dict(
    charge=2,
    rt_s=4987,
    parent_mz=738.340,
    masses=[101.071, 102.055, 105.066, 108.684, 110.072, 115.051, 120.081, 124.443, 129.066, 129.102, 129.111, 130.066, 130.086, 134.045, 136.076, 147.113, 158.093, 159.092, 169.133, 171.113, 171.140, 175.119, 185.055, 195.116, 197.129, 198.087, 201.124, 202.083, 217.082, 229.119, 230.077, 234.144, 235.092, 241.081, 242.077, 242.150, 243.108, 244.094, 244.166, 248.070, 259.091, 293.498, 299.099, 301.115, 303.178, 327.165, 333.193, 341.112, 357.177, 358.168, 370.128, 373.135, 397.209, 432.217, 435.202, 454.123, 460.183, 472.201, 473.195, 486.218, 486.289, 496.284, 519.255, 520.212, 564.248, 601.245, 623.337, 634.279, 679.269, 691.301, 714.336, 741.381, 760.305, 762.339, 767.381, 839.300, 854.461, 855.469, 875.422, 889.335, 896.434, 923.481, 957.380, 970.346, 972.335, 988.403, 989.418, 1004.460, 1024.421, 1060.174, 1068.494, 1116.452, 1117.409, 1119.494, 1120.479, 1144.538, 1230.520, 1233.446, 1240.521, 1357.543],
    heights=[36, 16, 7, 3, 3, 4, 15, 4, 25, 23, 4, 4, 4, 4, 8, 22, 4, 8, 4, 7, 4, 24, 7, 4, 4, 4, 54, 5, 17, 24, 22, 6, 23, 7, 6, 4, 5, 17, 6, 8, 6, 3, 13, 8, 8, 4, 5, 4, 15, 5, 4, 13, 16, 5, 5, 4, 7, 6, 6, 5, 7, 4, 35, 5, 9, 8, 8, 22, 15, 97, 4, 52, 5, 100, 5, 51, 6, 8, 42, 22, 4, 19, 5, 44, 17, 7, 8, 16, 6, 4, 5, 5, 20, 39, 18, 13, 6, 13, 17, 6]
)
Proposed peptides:
#1 DLQDELAGN(+0.98)SEQR | very likely, 90%
Monoisotopic mass: 1474.6536 Da; Matched intensity: 43%; Bond coverage: 11 of 12; Protein match: Structural maintenance of chromosomes protein 3 (SMC3, Q9UQE7); Location: 311-323; Measured neutral mass: 1474.665 Da; Residues whose order the peaks leave open: D1-L2
Peak assignments: y1 (175.119), y2 (303.178), y3 (432.217), y4 (519.255), y5 (634.279), y6 (691.301), y7 (762.339), y8 (875.422), y9 (1004.460), y10 (1119.494), b2 (229.119), b3 (357.177), b4 (472.201), b5 (601.245), b6 (714.336), y1-NH3 (158.093), y11-NH3 (1230.520), a2 (201.124), int LAG (242.150), int AGN(+0.98) (244.094), int QDE (373.135), int LQDE (486.218), immonium Q (101.071), immonium E (102.055)

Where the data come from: Derived from Homo sapiens. Sample conditions: strain: MCF7; material: cell line. Digested with trypsin. MS/MS fragmentation: HCD.